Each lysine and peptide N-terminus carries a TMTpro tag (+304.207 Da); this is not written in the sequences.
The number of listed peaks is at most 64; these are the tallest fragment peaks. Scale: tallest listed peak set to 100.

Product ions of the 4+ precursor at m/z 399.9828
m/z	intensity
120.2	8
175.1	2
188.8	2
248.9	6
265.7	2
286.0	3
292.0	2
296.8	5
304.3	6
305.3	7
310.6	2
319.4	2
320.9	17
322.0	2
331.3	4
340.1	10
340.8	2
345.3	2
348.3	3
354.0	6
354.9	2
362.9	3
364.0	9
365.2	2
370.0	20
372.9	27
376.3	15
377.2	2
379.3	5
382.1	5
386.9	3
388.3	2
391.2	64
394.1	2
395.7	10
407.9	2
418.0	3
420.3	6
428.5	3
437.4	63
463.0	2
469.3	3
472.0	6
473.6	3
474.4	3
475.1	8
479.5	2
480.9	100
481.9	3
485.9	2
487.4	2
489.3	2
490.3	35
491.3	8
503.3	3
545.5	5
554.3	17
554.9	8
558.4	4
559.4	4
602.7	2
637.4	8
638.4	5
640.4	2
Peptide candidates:
1. ANFSEHKR [firm]
Mods: only the fixed ones
Monoisotopic mass: 1595.9029 Da
Intensity explained: 59%
Backbone bonds with an ion: 6 of 7
Organism: Drosophila melanogaster
Observed mass: 1595.902 Da
Order not shown by the fragments: H6-K7
Ion assignments: 120.2 -> immonium F; 320.9 -> y5^3; 348.3 -> a1; 370.0 -> y6^3; 372.9 -> y3^2; 376.3 -> b1; 377.2 -> b1 isotope; 395.7 -> prec-18^4; 437.4 -> y4^2; 475.1 -> b7^3; 480.9 -> y5^2; 490.3 -> b2; 491.3 -> b2 isotope; 554.3 -> y6^2; 637.4 -> b3

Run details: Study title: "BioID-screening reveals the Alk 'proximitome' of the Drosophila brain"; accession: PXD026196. The origin of the sample is Drosophila melanogaster. Recorded for this sample: material: larval brain; extract: streptavidin pull-down of biotinylated proteins. The digestion used trypsin. The instrument in this experiment was Orbitrap Fusion Lumos; ions were fragmented by CID. Expect fragment mass errors of up to 0.5 m/z.